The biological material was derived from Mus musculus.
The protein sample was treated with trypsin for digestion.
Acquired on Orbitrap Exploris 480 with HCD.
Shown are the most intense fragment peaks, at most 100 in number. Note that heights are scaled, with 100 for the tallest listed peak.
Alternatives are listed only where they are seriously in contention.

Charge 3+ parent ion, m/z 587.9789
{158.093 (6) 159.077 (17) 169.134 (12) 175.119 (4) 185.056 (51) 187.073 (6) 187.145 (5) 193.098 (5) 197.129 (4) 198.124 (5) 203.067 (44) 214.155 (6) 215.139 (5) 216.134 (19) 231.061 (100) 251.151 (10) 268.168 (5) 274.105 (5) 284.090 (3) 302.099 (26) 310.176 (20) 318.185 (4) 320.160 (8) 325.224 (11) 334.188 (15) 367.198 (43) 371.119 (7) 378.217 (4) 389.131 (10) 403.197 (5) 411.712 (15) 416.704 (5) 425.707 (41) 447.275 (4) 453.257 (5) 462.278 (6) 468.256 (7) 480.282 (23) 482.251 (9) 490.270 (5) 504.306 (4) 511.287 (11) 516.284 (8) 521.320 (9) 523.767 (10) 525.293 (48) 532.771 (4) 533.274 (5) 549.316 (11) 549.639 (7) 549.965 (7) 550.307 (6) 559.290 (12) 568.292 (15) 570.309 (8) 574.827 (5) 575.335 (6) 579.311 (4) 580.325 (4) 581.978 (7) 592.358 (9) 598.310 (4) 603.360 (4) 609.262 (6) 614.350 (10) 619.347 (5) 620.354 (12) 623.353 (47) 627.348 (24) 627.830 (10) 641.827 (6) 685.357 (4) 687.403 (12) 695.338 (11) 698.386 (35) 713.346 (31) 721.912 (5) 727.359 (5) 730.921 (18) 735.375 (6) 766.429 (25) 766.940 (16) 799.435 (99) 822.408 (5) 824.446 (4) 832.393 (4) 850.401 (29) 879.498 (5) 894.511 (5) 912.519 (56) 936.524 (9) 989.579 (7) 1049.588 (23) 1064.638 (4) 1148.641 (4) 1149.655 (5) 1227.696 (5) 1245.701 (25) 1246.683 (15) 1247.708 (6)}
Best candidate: DDASKPVHLTAFLGYK (0.99)
Chemical formula: C81H124N20O24
Calculated monoisotopic mass: 1760.9097 Da
Error: +2.9 ppm
Explained intensity: 74%
Protein: Large ribosomal subunit protein uL3 (Rpl3, P27659)
Position in protein: 35-50
Observed mass: 1760.915 Da
Residues the ladder does not order: Y15-K16
Fragment matches: b2 at 231.06 | y7 at 799.44 | y8 at 912.52 | y9++ at 525.29 | y11++ at 623.35 | a2 at 203.07 | y3 at 367.20 | b8++ at 425.71 | y6 at 698.39 | b7 at 713.35 | b8 at 850.40 | b3 at 302.10 | y14++ at 766.43 | y11 at 1245.70 | y5 at 627.35 | y4 at 480.28 | y2 at 310.18 | internal SK at 216.13 | y13++ at 730.92 | internal AS at 159.08 | internal PVH at 334.19 | b11++ at 568.29 | b11-H2O++ at 559.29 | y12++ at 687.40 | internal PV-CO at 169.13 | b7-H2O at 695.34 | internal KPV at 325.22 | internal HL at 251.15 | b4 at 389.13 | y11-H2O++ at 614.35 | b10-H2O++ at 523.77 | b9++ at 482.25 | y9-H2O++ at 516.28 | internal TAF at 320.16 | b4-H2O at 371.12 | p-H2O+++ at 581.98 | y15+++ at 549.64 | b12++ at 641.83 | internal DA at 187.07 | internal LT-CO at 187.15 | y8-H2O at 894.51 | a3 at 274.11 | y13-H2O++ at 721.91 | a8 at 822.41 | internal LT at 215.14 | y10++ at 574.83 | internal SK-H2O at 198.12 | b8-H2O++ at 416.70 | y11-H2O at 1227.70 | b10++ isotope at 533.27 | internal PVHL at 447.28 | y10 at 1148.64 | b10++ at 532.77 | internal PV at 197.13 | b8-H2O at 832.39 | b3-H2O at 284.09